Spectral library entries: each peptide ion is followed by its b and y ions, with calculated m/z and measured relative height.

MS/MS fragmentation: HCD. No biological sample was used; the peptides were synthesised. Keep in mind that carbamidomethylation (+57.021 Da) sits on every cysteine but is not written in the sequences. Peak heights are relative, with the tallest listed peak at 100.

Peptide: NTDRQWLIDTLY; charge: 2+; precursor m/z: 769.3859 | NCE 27
182.08, 15% y1
216.10, 8% b2
295.17, 42% y2
396.21, 5% y3
401.19, 7% b6^2
457.73, 43% b7^2
487.23, 6% b4
511.24, 9% y4
514.27, 39% b8^2
571.78, 36% b9^2
615.28, 16% b5
622.31, 100% b10^2
624.32, 4% y5
678.85, 3% b11^2
737.41, 1% y6
801.36, 34% b6
914.45, 97% b7
923.49, 2% y7
1027.53, 89% b8
1142.56, 34% b9
1243.61, 47% b10
1322.67, 3% y10
1356.69, 8% b11

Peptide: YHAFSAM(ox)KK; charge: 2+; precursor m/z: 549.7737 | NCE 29
147.11, 8% y1
275.21, 7% y2
301.13, 100% b2
372.17, 26% b3
468.24, 57% y8^2
493.28, 4% y4
519.24, 4% b4
580.31, 8% y5
727.38, 25% y6
798.42, 81% y7
952.43, 4% b8

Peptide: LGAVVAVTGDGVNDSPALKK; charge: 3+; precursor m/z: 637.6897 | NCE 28
147.11, 5% y1
171.11, 43% b2
242.15, 54% b3
275.21, 7% y2
322.21, 2% y6^2
341.22, 35% b4
388.29, 2% y3
436.75, 2% y8^2
440.29, 10% b5
511.32, 7% b6
514.79, 5% y10^2
556.38, 9% y5
572.30, 4% y11^2
600.81, 16% y12^2
610.39, 2% b7
643.41, 15% y6
651.34, 50% y13^2
700.87, 42% y14^2
736.39, 87% y15^2
758.44, 5% y7
785.93, 100% y16^2
835.46, 21% y17^2
870.98, 13% y18^2
872.48, 23% y8
899.49, 32% y19^2
940.51, 1% b11
971.55, 3% y9
1028.57, 13% y10
1143.60, 5% y11
1200.62, 15% y12
1301.67, 14% y13
1400.74, 2% y14

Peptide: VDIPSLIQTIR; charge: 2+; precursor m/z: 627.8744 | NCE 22
215.10, 6% b2
328.19, 15% b3
389.25, 2% y3
425.24, 1% b4
464.28, 100% y8^2
517.31, 5% y4
520.83, 23% y9^2
625.36, 3% b6
630.39, 7% y5
738.44, 2% b7
743.48, 2% y6
830.51, 5% y7
927.56, 56% y8
1040.65, 2% y9

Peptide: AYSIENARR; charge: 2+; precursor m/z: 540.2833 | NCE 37
175.12, 100% y1
235.11, 65% b2
258.65, 33% y4^2
322.14, 43% b3
323.17, 5% y5^2
331.22, 4% y2
379.72, 17% y6^2
402.26, 3% y3
423.23, 45% y7^2
504.76, 41% y8^2
516.30, 16% y4
645.34, 21% y5
758.43, 10% y6
845.46, 29% y7
905.45, 18% b8

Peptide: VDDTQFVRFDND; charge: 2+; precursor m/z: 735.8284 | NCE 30
215.10, 39% b2
248.09, 17% y2
330.13, 33% b3
363.11, 6% y3
431.18, 22% b4
510.18, 4% y4
520.74, 3% y8^2
559.24, 11% b5
612.29, 4% b10^2
666.28, 70% y5
706.30, 17% b6
765.35, 56% y6
912.42, 100% y7
961.47, 24% b8
1040.48, 40% y8
1108.54, 6% b9
1141.53, 23% y9
1223.57, 15% b10
1256.55, 26% y10
1371.58, 25% y11

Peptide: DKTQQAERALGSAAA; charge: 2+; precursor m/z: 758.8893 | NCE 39
161.09, 47% y2
232.13, 4% y3
244.13, 100% b2
345.18, 45% b3
473.24, 8% b4
479.24, 14% b8^2
514.76, 14% b9^2
571.30, 6% b10^2
586.80, 2% y12^2
599.81, 9% b11^2
601.29, 4% b5
643.33, 9% b12^2
672.33, 5% b6
678.85, 6% b13^2
716.40, 29% y8
845.45, 27% y9
916.48, 67% y10
957.47, 11% b8
1028.51, 11% b9
1044.54, 56% y11
1141.60, 5% b10
1172.60, 47% y12
1198.62, 8% b11
1273.65, 48% y13

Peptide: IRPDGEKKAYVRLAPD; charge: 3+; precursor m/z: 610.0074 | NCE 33
134.04, 21% y1
231.10, 100% y2
270.19, 12% b2
462.77, 50% b8^2
482.27, 23% b4
498.29, 33% b9^2
516.80, 23% y9^2
571.32, 6% y5
579.82, 8% b10^2
580.84, 15% y10^2
668.34, 46% b6
670.39, 17% y6
673.88, 6% y12^2
707.40, 6% b12^2
779.91, 10% y14^2
796.43, 50% b7
799.46, 40% b14^2
833.45, 46% y7
904.49, 92% y8
1032.58, 19% y9

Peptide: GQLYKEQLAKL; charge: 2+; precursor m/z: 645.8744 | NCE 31
132.10, 7% y1
186.09, 100% b2
260.20, 61% y2
299.17, 51% b3
331.23, 14% y3
424.22, 7% b7^2
462.23, 13% b4
496.79, 10% y8^2
553.33, 22% y9^2
701.42, 17% y6
719.37, 13% b6
829.51, 25% y7
847.43, 19% b7
960.51, 22% b8
992.58, 30% y8
1031.55, 41% b9
1105.66, 28% y9

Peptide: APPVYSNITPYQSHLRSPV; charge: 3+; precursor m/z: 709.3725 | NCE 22
169.10, 55% b2
215.14, 2% y2
266.15, 8% b3
365.22, 12% b4
458.27, 4% y4
528.28, 8% b5
571.36, 2% y5
592.31, 9% y10^2
615.31, 2% b6
642.84, 9% y11^2
699.38, 5% y12^2
708.42, 1% y6
756.40, 6% y13^2
795.45, 2% y7
799.92, 16% y14^2
842.44, 2% b8
881.45, 19% y15^2
930.98, 7% y16^2
943.49, 2% b9
979.51, 100% y17^2
1183.62, 5% y10
1284.67, 2% y11

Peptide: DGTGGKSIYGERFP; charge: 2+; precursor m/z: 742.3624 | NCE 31
116.07, 17% y1
263.14, 10% y2
274.10, 5% b3
388.15, 7% b5
419.24, 18% y3
516.24, 11% b6
548.79, 15% y9^2
577.30, 7% y10^2
603.27, 18% b7
605.30, 45% y5
605.81, 15% y11^2
611.30, 25% b12^2
656.34, 14% y12^2
684.83, 73% b13^2
716.36, 13% b8
768.37, 74% y6
881.45, 32% y7
968.48, 100% y8
1096.58, 10% y9
1153.60, 7% y10
1210.62, 11% y11

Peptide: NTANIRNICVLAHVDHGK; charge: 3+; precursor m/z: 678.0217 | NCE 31
147.11, 14% y1
204.13, 34% y2
216.10, 63% b2
287.14, 5% b3
341.19, 66% y3
346.68, 29% y6^2
382.20, 23% y7^2
392.71, 3% b7^2
401.18, 6% b4
438.74, 23% y8^2
449.25, 11% b8^2
456.22, 30% y4
488.27, 4% y9^2
514.26, 6% b5
529.26, 23% b9^2
555.29, 33% y5
568.29, 4% y10^2
578.80, 20% b10^2
635.34, 12% b11^2
670.36, 6% b6
692.35, 69% y6
739.39, 19% b13^2
759.90, 5% y13^2
763.38, 68% y7
784.41, 12% b7
788.92, 6% b14^2
816.44, 15% y14^2
846.44, 53% b15^2
873.47, 47% y15^2
876.47, 55% y8
897.49, 21% b8
908.98, 100% y16^2
914.97, 19% b16^2
943.48, 13% b17^2
959.51, 20% y17^2
975.54, 20% y9
1057.52, 22% b9
1135.57, 12% y10
1156.59, 23% b10
1269.67, 4% b11
1340.71, 21% b12

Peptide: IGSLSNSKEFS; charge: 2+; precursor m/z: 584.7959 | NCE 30
106.05, 32% y1
171.11, 67% b2
253.12, 33% y2
258.14, 71% b3
371.23, 7% b4
382.16, 4% y3
399.69, 3% y7^2
456.23, 5% y8^2
458.74, 10% b9^2
510.26, 23% y4
532.27, 9% b10^2
572.30, 3% b6
597.29, 26% y5
659.34, 10% b7
711.33, 37% y6
787.43, 6% b8
798.36, 100% y7
911.45, 22% y8
916.47, 37% b9
998.48, 29% y9
1055.50, 70% y10
1063.54, 10% b10